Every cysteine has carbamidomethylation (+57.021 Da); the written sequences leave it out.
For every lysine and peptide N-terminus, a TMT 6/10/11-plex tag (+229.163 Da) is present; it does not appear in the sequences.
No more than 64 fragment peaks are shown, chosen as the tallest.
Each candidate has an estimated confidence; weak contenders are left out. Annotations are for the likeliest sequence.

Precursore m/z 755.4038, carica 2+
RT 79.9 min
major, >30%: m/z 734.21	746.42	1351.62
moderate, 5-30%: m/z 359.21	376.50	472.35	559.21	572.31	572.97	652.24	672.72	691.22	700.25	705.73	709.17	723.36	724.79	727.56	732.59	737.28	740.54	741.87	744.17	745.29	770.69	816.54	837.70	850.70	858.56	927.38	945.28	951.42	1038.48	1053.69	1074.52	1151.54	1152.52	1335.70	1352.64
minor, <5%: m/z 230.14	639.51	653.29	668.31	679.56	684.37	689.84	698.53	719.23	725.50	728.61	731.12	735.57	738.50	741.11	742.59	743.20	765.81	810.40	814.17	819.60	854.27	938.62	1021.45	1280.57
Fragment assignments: 652.24 y5 | 951.42 y7 +WL | 1038.48 y8 +S | 1151.54 y9 +L | 359.21 b1 +E | 472.35 b2 +L | 559.21 b3 +S | 745.29 b4 +W | 858.56 b5 +L | 1335.70 b9 | 1021.45 y8-NH3 | 927.38 b6-H2O | 1074.52 b7-H2O | 746.42 prec-H2O++ | 653.29 y5 M+1 | 1152.52 y9 M+1
Possible identities:
- ELSWLSFNER (99%)
Formula: C66[13C]4H105N16[15N]O20
Calculated mass: 1508.7826 Da
Mass error: +6.9 ppm
Bonds covered: 6 of 9
Organism: Escherichia coli
Precursor neutral mass: 1508.793 Da
Stretches of unproven order: S6-E9

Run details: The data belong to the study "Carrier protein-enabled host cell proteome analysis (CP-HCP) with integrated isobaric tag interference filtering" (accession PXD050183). The sample under study is from Escherichia coli. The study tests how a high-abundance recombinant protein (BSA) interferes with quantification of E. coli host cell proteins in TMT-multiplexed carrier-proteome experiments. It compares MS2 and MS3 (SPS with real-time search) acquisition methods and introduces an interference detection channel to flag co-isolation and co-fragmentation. Sample details: strain: DH5-alpha; material: cell lysate digest; medium: LB broth. Digestion: trypsin. Spectra were acquired by CID fragmentation; the instrument was Orbitrap Fusion. The fragment scans are low resolution (about ±0.5 m/z).